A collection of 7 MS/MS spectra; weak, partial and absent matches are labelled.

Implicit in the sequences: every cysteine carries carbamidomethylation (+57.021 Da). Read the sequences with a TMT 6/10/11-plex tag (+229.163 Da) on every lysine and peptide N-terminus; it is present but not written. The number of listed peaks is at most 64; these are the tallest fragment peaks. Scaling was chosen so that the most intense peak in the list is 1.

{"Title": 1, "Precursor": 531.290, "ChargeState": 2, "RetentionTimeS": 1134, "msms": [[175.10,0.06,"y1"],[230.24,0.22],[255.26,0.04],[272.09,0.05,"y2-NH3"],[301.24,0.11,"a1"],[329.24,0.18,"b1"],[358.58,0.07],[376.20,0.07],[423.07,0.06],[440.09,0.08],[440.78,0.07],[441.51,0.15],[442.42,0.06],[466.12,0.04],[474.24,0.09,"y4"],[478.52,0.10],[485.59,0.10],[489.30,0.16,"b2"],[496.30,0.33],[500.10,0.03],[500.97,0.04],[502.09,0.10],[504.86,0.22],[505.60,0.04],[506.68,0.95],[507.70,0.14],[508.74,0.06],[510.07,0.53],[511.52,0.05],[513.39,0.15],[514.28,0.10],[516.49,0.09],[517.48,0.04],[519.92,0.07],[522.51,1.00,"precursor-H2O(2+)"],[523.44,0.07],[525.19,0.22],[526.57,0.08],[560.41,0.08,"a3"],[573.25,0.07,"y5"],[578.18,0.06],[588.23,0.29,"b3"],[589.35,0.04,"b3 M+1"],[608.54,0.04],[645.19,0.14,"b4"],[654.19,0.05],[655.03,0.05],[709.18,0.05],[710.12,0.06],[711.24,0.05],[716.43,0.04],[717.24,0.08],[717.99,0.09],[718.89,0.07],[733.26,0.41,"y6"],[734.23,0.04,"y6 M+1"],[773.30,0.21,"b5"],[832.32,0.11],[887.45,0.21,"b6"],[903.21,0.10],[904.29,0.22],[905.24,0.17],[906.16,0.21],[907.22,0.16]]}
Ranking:
1. VCVGQNR 98%
Share of listed intensity explained: 34%
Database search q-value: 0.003
Order not shown by the fragments: none

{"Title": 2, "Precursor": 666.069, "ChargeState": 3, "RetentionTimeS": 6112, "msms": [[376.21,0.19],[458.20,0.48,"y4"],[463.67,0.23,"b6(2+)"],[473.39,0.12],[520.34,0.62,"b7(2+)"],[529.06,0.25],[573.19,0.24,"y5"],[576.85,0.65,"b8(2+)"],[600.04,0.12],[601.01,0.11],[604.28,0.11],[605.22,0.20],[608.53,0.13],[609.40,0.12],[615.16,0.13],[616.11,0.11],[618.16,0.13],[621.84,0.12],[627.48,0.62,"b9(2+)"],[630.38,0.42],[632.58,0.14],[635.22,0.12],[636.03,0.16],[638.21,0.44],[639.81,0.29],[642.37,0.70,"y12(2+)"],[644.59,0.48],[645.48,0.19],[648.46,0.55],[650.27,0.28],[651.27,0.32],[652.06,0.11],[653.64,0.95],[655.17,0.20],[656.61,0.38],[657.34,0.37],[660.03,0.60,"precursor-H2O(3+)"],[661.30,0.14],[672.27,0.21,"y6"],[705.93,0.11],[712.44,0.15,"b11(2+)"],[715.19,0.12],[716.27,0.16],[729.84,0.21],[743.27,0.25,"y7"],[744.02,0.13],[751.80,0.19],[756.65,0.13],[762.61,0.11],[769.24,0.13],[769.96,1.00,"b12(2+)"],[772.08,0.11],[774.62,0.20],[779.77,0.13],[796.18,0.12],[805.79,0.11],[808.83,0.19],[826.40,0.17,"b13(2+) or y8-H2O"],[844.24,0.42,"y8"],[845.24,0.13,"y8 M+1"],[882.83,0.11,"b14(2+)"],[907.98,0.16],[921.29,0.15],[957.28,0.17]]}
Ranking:
1. CRPAVLLLTAVDLLGR 99%
Share of listed intensity explained: 40%
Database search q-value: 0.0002
Order not shown by the fragments: C1-A4, V5-L6, G15-R16

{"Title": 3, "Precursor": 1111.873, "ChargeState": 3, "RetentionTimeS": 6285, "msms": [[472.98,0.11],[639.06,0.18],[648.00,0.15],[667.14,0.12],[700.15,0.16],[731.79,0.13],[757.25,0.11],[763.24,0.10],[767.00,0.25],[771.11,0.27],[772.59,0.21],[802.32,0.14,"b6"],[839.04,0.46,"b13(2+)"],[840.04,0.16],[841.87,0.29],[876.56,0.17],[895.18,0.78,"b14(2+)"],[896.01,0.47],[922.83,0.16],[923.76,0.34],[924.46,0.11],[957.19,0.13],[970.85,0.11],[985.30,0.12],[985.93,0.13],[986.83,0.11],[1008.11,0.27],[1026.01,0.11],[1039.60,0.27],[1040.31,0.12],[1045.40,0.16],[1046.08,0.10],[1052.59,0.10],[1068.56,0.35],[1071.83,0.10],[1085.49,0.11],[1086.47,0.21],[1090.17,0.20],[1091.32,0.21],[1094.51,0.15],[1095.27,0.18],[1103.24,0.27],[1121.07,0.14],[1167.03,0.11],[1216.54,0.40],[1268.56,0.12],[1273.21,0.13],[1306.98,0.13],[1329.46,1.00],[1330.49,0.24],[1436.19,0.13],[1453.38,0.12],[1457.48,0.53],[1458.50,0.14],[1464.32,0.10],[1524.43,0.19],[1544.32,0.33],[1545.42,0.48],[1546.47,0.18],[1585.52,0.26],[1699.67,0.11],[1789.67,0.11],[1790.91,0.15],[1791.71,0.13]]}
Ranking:
1. SFPVAAPVLCIEYIPDPEEEAEGAEESR 60%

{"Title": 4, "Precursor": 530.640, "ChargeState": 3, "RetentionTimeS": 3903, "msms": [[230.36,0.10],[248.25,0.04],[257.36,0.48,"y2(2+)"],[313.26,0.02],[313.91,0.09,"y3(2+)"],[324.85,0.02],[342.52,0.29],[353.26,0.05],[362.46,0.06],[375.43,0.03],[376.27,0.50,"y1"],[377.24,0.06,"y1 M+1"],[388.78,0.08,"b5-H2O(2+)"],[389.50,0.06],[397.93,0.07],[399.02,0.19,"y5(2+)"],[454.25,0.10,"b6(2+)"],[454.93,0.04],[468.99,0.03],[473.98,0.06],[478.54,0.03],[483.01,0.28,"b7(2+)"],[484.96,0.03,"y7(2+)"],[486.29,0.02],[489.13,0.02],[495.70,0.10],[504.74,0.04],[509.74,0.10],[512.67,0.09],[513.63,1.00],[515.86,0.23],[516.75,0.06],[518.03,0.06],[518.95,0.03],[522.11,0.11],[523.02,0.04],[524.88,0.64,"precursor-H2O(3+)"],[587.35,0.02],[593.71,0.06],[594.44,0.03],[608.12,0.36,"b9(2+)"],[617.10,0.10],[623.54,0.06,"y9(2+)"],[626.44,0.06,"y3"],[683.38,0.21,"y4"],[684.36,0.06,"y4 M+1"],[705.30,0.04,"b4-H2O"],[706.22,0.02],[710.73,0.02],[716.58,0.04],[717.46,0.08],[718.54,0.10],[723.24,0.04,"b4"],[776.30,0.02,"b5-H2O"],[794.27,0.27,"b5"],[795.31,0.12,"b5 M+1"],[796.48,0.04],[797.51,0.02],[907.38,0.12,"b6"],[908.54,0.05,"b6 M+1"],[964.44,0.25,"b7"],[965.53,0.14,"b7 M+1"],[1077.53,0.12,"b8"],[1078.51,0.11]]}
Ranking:
1. DYNTALGLHK 99%
Share of listed intensity explained: 56%
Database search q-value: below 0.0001
Order not shown by the fragments: Y2-N3

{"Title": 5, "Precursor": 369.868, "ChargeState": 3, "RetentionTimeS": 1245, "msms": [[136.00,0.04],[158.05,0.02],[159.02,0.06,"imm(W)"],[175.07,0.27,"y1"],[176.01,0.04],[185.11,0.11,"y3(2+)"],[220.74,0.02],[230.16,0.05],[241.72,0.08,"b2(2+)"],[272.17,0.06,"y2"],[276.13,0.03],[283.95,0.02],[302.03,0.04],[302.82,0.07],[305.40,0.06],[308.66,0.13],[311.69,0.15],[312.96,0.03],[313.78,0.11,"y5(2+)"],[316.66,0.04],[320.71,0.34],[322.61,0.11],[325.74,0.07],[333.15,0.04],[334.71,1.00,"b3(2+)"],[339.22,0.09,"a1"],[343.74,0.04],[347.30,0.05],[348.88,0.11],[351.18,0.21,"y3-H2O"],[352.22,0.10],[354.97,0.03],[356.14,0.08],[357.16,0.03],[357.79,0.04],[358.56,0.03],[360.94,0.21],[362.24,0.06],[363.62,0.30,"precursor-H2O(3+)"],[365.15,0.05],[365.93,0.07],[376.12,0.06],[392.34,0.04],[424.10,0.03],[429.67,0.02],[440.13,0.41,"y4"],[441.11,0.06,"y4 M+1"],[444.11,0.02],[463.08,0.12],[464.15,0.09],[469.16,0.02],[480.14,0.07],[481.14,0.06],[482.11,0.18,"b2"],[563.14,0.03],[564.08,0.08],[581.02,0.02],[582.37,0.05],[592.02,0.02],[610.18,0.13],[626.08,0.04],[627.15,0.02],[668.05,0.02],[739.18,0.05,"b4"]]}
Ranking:
1. HDWAPPR 95%
Share of listed intensity explained: 49%
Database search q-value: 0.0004
Order not shown by the fragments: H1-D2

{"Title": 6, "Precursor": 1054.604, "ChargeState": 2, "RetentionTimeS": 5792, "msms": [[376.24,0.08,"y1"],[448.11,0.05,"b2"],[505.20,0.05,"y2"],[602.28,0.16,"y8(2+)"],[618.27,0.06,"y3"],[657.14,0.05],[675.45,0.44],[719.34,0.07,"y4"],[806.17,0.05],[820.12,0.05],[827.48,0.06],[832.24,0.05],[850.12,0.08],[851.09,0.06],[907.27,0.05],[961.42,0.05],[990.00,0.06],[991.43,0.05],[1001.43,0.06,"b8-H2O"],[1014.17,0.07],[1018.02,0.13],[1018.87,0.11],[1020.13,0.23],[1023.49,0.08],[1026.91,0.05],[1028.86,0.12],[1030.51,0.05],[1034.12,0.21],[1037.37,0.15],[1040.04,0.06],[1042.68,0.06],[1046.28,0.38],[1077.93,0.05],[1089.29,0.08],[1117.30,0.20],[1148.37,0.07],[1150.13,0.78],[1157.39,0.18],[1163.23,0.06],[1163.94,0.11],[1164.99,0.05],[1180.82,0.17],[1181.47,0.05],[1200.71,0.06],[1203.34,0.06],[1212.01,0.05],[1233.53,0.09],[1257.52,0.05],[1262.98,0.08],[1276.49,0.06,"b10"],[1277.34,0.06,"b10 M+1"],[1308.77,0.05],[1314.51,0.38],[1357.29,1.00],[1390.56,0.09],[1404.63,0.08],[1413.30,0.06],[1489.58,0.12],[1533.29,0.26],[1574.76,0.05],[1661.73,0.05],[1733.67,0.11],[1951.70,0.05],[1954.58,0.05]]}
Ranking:
1. AFSGLNSLEQLTLEK 90%
Share of listed intensity explained: 8%
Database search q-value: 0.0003
Order not shown by the fragments: A1-F2, S3-S7, L8-Q10

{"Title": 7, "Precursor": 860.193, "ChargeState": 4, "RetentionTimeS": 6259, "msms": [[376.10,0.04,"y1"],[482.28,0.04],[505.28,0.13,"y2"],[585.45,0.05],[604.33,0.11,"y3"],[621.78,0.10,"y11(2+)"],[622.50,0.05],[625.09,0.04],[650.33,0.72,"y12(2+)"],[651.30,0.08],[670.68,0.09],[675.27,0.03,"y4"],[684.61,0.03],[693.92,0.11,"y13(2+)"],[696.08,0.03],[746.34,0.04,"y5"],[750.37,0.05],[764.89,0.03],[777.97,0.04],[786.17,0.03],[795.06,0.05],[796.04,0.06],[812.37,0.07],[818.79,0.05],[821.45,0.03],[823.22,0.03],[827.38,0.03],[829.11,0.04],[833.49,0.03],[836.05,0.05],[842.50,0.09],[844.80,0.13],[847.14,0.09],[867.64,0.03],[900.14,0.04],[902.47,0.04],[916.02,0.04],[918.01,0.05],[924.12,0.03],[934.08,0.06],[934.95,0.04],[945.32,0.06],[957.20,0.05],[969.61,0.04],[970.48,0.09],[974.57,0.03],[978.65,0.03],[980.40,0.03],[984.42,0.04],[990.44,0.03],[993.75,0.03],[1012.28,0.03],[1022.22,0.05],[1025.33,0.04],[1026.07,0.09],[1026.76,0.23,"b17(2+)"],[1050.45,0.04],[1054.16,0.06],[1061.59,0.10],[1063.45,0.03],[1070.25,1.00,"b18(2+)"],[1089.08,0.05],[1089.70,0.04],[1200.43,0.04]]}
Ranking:
1. MTTFQDSELSGELQAALSGPAEAGAAAVEK 90%
Share of listed intensity explained: 49%
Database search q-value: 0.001
Order not shown by the fragments: M1-L17, P20-A25

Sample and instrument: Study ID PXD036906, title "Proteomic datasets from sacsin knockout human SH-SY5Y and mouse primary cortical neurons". Sample from Mus musculus. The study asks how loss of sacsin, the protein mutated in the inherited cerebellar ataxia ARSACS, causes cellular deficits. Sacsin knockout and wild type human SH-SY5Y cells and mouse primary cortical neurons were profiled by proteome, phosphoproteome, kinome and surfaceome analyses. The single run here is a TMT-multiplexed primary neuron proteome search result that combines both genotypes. Proteolysis was carried out with trypsin. Spectra were acquired by CID fragmentation. The fragment scans are low resolution (about ±0.5 m/z).